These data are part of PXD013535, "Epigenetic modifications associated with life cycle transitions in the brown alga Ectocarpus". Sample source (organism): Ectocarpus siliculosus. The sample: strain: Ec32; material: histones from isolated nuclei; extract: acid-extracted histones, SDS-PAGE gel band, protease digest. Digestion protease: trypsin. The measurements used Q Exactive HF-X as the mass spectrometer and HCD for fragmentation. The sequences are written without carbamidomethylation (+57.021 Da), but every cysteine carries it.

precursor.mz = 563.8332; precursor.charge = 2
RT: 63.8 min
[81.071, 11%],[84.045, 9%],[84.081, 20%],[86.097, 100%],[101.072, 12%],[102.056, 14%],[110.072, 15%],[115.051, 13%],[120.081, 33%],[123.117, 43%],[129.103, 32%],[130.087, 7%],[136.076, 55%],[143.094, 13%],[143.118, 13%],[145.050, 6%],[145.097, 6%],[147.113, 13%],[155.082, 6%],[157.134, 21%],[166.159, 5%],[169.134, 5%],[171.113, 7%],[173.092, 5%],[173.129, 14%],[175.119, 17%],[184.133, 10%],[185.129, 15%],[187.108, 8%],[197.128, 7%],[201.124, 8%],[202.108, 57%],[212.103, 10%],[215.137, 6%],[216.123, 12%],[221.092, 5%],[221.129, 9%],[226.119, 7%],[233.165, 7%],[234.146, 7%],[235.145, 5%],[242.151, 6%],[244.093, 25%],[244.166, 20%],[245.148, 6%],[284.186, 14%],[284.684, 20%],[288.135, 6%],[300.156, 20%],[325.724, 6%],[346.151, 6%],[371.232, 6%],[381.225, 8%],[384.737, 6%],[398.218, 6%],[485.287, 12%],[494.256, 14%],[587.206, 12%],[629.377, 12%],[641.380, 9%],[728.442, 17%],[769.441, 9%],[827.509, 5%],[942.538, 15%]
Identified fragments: 175.119 [y1 +R]; 629.377 [y5]; 728.442 [y6 +V]; 827.509 [y7 +V]; 942.538 [y8 +D]; 185.129 [b2 +LA]; 300.156 [b3 +D]; 157.134 [a2]; 86.097 [immonium L/I]
Candidate sequences: {"LADVVNNILR": "99%"}
Molecular formula: C49H87N15O15
Intensity explained: 24%
Cleavages seen: 5 of 9
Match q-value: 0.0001
Protein: Uncharacterized protein (Esi_0136_0031, D7FJR1)
Position in protein: 84-93
Protein's organism: Ectocarpus siliculosus
Measured neutral mass: 1125.652 Da